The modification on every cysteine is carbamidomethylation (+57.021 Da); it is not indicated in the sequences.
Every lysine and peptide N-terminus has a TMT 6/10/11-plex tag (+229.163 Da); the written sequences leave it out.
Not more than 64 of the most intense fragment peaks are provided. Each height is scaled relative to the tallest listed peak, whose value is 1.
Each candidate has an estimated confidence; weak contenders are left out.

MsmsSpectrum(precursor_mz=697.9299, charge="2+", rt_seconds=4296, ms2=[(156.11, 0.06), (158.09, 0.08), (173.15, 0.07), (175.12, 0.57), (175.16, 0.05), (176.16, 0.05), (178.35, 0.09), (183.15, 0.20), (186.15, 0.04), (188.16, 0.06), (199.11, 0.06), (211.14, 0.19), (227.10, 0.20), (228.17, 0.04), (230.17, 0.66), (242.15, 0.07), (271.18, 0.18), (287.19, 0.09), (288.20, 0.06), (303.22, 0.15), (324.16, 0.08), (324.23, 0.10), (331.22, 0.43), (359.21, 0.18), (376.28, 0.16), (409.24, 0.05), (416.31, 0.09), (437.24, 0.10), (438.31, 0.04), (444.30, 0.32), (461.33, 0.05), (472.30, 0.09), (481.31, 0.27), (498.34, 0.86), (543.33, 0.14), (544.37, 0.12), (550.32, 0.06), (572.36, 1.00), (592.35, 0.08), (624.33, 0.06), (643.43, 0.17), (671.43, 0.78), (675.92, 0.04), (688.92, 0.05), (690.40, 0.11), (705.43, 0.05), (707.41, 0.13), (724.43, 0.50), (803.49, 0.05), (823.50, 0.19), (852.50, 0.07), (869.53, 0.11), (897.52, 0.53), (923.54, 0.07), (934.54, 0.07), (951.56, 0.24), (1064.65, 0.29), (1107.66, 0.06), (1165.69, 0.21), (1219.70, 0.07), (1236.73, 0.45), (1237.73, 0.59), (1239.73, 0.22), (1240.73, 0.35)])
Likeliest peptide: TIQVPEPILR
Match confidence: firm, 99%
Mods: only the fixed ones
Theoretical neutral mass: 1393.8496 Da
Intensity explained: 71%
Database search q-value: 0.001
Measured neutral mass: 1393.845 Da
Order not fixed by the main ion series: P5-E6, P7-I8
Peak annotations: {"158.09": "y1-NH3", "175.12": "y1", "183.15": "internal-PI-CO", "199.11": "internal-PE-CO", "211.14": "internal-PI", "227.10": "internal-PE", "230.17": "cleaved tag", "242.15": "internal-IQ", "271.18": "y2-NH3", "288.20": "y2", "303.22": "a1", "324.16": "internal-PEP", "324.23": "internal-PIL", "331.22": "b1", "416.31": "a2", "437.24": "internal-PEPI", "444.30": "b2", "481.31": "y4-NH3", "498.34": "y4", "544.37": "a3", "550.32": "internal-PEPIL", "572.36": "b3", "643.43": "a4", "671.43": "b4", "688.92": "prec-H2O++", "707.41": "y6-NH3", "724.43": "y6", "823.50": "y7", "869.53": "a6", "897.52": "b6", "934.54": "y8-NH3", "951.56": "y8", "1064.65": "y9", "1107.66": "b8"}

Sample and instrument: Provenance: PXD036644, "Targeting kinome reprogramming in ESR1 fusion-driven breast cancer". Species in the dataset: Homo sapiens and Mus musculus. The study profiles proteome, phosphoproteome and enriched kinome of estrogen receptor-positive breast cancer patient-derived xenograft tumors, including ESR1 fusion-driven models, to find kinase reprogramming that could be targeted. Tumors were compared in multiplexed TMT experiments with deep fractionation and by targeted kinobead assays. Sample details: material: patient-derived xenograft tumor; clinical group: ER-positive breast cancer; fraction: 05. Proteins were proteolysed with trypsin. The mass spectrometer used was LTQ Orbitrap, with HCD as the fragmentation method.